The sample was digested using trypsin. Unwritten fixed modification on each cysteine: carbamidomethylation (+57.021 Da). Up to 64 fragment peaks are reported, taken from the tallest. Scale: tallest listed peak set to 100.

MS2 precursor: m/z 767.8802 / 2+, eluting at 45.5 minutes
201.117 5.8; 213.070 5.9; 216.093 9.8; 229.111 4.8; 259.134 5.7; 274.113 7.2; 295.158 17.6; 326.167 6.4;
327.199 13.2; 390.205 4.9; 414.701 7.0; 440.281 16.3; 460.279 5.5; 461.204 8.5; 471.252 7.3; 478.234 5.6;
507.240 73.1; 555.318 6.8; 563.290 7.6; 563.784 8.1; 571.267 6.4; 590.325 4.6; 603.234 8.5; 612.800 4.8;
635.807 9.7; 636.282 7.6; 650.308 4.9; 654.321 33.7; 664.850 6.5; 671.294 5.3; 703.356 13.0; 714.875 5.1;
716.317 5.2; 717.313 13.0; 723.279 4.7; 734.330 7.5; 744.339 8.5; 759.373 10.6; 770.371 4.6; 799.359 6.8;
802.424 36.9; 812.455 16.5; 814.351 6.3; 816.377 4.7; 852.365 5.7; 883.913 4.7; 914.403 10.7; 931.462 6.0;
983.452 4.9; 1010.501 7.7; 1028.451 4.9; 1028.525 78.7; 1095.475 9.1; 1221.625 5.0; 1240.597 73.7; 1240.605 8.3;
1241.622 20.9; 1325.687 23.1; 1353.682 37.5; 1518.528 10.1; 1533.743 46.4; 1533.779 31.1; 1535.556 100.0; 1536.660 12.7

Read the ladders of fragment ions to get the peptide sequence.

Converting the precursor at m/z 767.8802 (2+) to neutral mass gives 1533.746 Da.

The y series is read from the C-terminus and starts from water plus a proton (19.018):
y? 507.240: +488.222 = a gap, not read here
y? 636.282: +129.042 = E
y? 852.365: +216.083 = a gap (could be D + T, or E + S, in either order)
y? 1095.475: +243.110 = a gap (could be D + K, or G + W, in either order)
Step from the last y ion to MH+: 439.28 = a gap, not read here

b ladder, read from the N-terminal end, beginning with a proton (1.007):
b? 327.199: +326.192 = a gap, not read here
b? 440.281: +113.082 = L/I
b? 555.318: +115.037 = D
b? 812.455: +257.137 = a gap (could be E + K, or R + T, in either order)
b? 1028.525: +216.070 = a gap (could be D + T, or E + S, in either order)
b? 1240.605: +212.080 = a gap (could be D + P, in either order)
b? 1353.682: +113.077 = L/I
From the end of the b ladder to the whole peptide (MH+, less water): 163.06 = Y

Given the precursor mass, the b ion at 555.318 and the y ion at 852.365 break bonds that are 128.08 apart: K
Given the precursor mass, the b ion at 812.455 and the y ion at 852.365 break bonds that are 129.06 apart: E
Given the precursor mass, the b ion at 812.455 and the y ion at 636.282 break bonds that are 87.02 apart: S

Result: [326.192]LDKESE[212.080]LY, incomplete where a mass is shown. Mass does not tell L from I, so L stands for either.

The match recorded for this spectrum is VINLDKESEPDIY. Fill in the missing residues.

326.192: VIN, 326.195 by calculation
212.080: PD, 212.080 by calculation
The peptide's calculated mass is 1533.756 Da.

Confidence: firm
Explained peaks:
ion	m/z
y4	507.240
y5	636.282
y7	852.365
y9	1095.475
b3	327.199
b4	440.281
b5	555.318
b7	812.455
b9	1028.525
b10^2	563.290
b11	1240.605
b12	1353.682
b9-H2O	1010.501
a12	1325.687
precursor-NH3^2	759.373
PDI internal	326.167
NLDK internal	471.252